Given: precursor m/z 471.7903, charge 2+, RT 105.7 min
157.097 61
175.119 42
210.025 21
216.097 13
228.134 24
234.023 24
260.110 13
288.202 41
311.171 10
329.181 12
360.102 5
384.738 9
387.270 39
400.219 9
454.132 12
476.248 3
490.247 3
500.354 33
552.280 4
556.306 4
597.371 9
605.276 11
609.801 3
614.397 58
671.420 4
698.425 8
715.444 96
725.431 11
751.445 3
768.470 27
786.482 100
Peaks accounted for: 157.097 b(2); 175.119 y(1); 228.134 b(3); 288.202 y(2); 311.171 int(EKA-H2O); 329.181 int(EKA); 384.738 b(8)^2; 698.425 y(6)-NH3; 715.444 y(6); 786.482 y(7)
Matches: {"GVAVEKALR": "about even, 55%"}
Observed mass: 941.566 Da

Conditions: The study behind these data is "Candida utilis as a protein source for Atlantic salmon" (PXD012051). Source organism: Salmo salar. The sample: material: blood plasma. Proteolysis: trypsin. Note that the instrument was Q Exactive.